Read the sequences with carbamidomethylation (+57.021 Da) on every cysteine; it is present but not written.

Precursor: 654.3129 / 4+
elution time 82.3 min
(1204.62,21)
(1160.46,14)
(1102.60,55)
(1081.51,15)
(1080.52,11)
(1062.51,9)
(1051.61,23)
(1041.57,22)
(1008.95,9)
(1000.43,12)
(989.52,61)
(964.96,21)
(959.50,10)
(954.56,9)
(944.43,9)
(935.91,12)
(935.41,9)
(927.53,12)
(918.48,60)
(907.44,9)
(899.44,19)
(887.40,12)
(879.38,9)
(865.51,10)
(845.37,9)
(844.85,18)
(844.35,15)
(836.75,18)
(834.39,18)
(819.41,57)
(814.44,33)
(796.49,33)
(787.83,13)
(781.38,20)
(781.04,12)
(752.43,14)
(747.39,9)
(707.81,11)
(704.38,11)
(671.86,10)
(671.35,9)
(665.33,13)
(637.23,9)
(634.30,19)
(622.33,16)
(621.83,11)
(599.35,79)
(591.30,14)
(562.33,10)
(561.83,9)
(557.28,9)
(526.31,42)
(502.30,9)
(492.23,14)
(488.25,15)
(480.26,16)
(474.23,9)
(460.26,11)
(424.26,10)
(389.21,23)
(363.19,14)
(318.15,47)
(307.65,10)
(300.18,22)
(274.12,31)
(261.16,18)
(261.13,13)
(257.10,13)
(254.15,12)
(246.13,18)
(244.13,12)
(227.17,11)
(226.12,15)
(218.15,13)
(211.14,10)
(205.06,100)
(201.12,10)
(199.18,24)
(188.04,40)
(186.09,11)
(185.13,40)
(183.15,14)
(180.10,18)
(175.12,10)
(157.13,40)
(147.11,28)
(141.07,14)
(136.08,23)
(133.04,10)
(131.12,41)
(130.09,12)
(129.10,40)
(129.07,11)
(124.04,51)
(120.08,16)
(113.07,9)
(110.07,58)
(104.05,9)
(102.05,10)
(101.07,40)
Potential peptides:
1) ICAFGHMGDGNIHYNISQPLGANK (0.99)
Modified residues: only the fixed ones | Calculated mass: 2613.2217 Da | Intensity explained: 36% | Cleavages seen: 17 of 23 | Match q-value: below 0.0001 | From protein: FAD binding oxidoreductase (RL0959, Q1MKP8) | Protein positions: 379-402 | Order not shown by the fragments: A3-F4, G5-H6, G8-N11, G21-A22
Matched peaks: immonium Q (101.07), immonium M (104.05), immonium H (110.07), immonium F (120.08), y1-H2O+ (129.10), y1-NH3+ (130.09), immonium C(cam) (133.04), immonium Y (136.08), y1+ (147.11), y2-NH3+ (244.13), a2+ (246.13), y2+ (261.16), b2+ (274.12), y6++ (300.18), y4+ (389.21), b4+ (492.23), y5+ (502.30), y6+ (599.35), y12++ (671.35), y12++ iso1 (671.86), y22+++ (781.04), y22+++ iso1 (781.38), y8+ (814.44), y23+++ (834.39), b15++ (844.35), b15++ iso1 (844.85), y17++ (899.44), y9+ (927.53), b17-H2O++ (935.41), b17-NH3++ (935.91), b17++ (944.43), y18++ (964.96), y10+ (1041.57), b11+ (1160.46), y11+ (1204.62)
Probably co-isolated: GM(+15.99)LAVDLVESEK/2 at m/z 653.83, with b2+ (205.06), b3+ (318.15), y3+ (363.19), b5+ (488.25), y5+ (591.30), y6+ (704.38), y7+ (819.41), y8+ (918.48), y9+ (989.52), y10+ (1102.60)

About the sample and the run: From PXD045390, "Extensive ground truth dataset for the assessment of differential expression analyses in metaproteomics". Digestion: trypsin. Tandem mass spectra were obtained on Orbitrap Exploris 480 by means of HCD fragmentation.